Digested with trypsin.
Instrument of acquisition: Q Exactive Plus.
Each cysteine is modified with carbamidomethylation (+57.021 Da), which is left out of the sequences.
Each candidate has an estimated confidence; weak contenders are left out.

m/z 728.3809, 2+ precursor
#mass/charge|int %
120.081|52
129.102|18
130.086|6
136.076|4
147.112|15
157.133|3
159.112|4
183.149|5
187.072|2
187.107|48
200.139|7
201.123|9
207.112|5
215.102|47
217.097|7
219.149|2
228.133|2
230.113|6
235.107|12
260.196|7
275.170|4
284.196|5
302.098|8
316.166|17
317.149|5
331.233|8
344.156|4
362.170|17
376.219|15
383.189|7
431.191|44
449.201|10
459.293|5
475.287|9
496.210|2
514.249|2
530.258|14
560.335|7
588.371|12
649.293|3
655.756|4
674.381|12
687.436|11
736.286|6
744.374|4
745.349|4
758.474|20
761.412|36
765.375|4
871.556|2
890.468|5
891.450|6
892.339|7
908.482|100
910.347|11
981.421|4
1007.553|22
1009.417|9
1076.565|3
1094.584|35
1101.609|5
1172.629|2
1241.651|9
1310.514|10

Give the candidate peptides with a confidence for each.
DVFSVFSNTQALK (secure)

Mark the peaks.
147.112 -> y1, 260.196 -> y2, 331.233 -> y3, 459.293 -> y4, 560.335 -> y5, 674.381 -> y6, 761.412 -> y7, 908.482 -> y8, 1007.553 -> y9, 1094.584 -> y10, 1241.651 -> y11, 215.102 -> b2, 362.170 -> b3, 449.201 -> b4, 129.102 -> y1-H2O, 130.086 -> y1-NH3, 890.468 -> y8-H2O, 891.450 -> y8-NH3, 1076.565 -> y10-H2O, 344.156 -> b3-H2O, 431.191 -> b4-H2O, 530.258 -> b5-H2O, 187.107 -> a2, 207.112 -> int FS-CO, 217.097 -> int FS-H2O, 230.113 -> int TQ, 235.107 -> int FS, 120.081 -> immonium F
Probably co-isolated: GYRDEDSSVADDIAVLVTQK/3 at m/z 727.69, with 275.170 -> y2, 376.219 -> y3, 475.287 -> y4, 588.371 -> y5, 687.436 -> y6, 736.286 -> b6, 758.474 -> y7, 871.556 -> y8, 910.347 -> b8, 1009.417 -> b9, 1101.609 -> y10, 1310.514 -> b12